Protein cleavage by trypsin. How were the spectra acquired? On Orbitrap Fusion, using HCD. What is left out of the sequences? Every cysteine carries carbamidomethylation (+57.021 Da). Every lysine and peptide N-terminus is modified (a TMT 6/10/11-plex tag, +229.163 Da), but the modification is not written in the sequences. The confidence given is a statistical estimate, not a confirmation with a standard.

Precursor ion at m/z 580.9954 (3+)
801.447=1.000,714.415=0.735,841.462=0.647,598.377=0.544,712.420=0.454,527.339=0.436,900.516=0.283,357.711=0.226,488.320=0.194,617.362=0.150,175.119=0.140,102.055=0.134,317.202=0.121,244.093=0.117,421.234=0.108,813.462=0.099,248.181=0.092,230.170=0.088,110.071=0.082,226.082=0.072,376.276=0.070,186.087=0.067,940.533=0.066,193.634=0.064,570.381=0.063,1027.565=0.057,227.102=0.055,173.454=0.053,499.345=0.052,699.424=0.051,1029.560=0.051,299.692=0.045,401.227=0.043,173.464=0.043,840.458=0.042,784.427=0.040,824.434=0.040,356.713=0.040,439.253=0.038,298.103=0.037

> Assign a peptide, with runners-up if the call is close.
* SPLANEVSPETVLR, very strong

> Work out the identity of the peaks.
[(102.055, "Imm-E"), (175.119, "y1"), (186.087, "internal AN"), (226.082, "internal NE-18"), (227.102, "internal PE"), (230.170, "tag ion"), (244.093, "internal NE"), (317.202, "b1"), (357.711, "y6(2+)"), (401.227, "y7(2+)"), (488.320, "y4"), (499.345, "a3"), (527.339, "b3"), (570.381, "a4"), (598.377, "b4"), (617.362, "y5"), (712.420, "b5"), (714.415, "y6"), (784.427, "y7-17"), (801.447, "y7"), (813.462, "a6"), (824.434, "b6-17"), (841.462, "b6"), (900.516, "y8"), (940.533, "b7"), (1027.565, "b8"), (1029.560, "y9")]

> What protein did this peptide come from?
Interferon-inducible GTPase 5 (IRGC, Q6NXR0), residues 332 to 345.